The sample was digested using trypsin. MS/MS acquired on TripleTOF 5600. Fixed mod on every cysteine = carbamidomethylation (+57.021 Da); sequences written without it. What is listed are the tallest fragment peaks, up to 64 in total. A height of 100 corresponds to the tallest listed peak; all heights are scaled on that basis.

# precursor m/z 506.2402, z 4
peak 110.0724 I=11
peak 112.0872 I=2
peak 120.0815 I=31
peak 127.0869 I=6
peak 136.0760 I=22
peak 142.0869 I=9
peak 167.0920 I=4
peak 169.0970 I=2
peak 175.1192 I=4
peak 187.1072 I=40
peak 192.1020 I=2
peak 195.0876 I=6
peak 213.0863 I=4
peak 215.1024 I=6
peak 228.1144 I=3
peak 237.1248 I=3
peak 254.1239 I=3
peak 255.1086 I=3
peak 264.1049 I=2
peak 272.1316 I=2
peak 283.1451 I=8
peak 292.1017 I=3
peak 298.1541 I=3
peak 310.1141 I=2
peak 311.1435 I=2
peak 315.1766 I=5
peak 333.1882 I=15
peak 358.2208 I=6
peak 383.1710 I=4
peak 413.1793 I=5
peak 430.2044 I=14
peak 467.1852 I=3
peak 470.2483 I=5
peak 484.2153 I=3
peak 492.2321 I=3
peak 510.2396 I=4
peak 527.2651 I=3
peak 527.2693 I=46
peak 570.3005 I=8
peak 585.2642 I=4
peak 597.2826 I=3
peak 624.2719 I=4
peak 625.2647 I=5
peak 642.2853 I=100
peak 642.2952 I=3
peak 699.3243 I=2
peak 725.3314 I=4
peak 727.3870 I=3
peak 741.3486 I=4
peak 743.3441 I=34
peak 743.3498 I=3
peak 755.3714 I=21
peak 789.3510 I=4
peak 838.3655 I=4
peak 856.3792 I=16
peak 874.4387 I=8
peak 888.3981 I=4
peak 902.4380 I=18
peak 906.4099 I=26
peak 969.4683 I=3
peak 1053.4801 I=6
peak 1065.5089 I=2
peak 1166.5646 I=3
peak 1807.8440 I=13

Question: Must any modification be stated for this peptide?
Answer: Modifications to report: none.

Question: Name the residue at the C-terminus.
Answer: Arginine, i.e. R.

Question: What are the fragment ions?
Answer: 110.0724 = Imm-H, 112.0872 = Imm-R-NH3, 120.0815 = Imm-F, 136.0760 = Imm-Y, 167.0920 = internal-GH-CO, 175.1192 = y1, 187.1072 = a2, 195.0876 = internal-GH, 213.0863 = internal-DP, 215.1024 = b2, 310.1141 = internal-DGH, 315.1766 = y3-H2O, 333.1882 = y3, 430.2044 = internal-GTRD, 470.2483 = y4, 484.2153 = internal-RDPD, 510.2396 = y5-NH3, 527.2693 = y5, 625.2647 = y6-NH3, 642.2952 = y6, 725.3314 = y7-H2O, 741.3486 = b7, 743.3441 = y7, 838.3655 = b8-H2O, 856.3792 = b8, 888.3981 = y8-H2O, 906.4099 = y8, 969.4683 = b9, 1053.4801 = y9, 1166.5646 = y10, 1807.8440 = y16

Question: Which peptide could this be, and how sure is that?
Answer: DVGTRDPDIFYTDGHGTR
Est. probability: 0.99

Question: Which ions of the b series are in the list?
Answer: b2, b7, b8 and b9.

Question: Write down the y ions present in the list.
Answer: y1, y3, y4, y5, y6, y7, y8, y9, y10 and y16.

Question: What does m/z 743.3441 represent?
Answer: m/z 743.3441, ion y7, the last 7 residues (TDGHGTR), charge 1+.